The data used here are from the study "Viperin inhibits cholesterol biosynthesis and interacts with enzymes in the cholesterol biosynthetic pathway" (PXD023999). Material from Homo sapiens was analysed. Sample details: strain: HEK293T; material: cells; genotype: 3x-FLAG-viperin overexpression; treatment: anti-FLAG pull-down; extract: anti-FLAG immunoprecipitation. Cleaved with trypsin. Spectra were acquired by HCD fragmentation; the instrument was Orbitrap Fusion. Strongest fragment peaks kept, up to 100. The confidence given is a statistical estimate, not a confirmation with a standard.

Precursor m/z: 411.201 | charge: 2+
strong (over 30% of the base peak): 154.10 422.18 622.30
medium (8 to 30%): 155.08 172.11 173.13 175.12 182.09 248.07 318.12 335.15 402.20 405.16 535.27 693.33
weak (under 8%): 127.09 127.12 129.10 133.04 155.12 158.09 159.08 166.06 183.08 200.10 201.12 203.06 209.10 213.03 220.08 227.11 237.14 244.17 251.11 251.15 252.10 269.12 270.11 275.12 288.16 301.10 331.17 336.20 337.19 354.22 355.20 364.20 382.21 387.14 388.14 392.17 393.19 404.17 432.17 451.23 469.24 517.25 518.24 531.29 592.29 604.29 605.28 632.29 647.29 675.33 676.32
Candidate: QASISC[Carbamidomethyl]R
Reliability: 99%
Molecular formula: C31H56N12O12S; Calculated monoisotopic mass: 820.3861 Da; Explained intensity: 77%; Backbone bonds with an ion: 6 of 6; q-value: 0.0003; Observed mass: 820.387 Da; Cleavage: one end was not made by the enzyme; Order not fixed by the main ion series: none
Matched peaks: C(cam) immonium at 133.04; y1-NH3+ at 158.09; internal-AS at 159.08; a2+ at 172.11; internal-SI-CO at 173.13; y1+ at 175.12; b2-H2O+ at 182.09; b2-NH3+ at 183.08; b2+ at 200.10; internal-SI at 201.12; internal-SC[Carbamidomethyl]-CO at 220.08; internal-SC[Carbamidomethyl] at 248.07; b3-H2O+ at 269.12; b3-NH3+ at 270.11; internal-SIS at 288.16; y2-NH3+ at 318.12; y2+ at 335.15; b4-H2O+ at 382.21; p-H2O++ at 402.20; y3-H2O+ at 404.17; y3-NH3+ at 405.16; y3+ at 422.18; b5-H2O+ at 469.24; y4-H2O+ at 517.25; y4-NH3+ at 518.24; y4+ at 535.27; y5-H2O+ at 604.29; y5+ at 622.30; b6+ at 647.29; y6-H2O+ at 675.33; y6+ at 693.33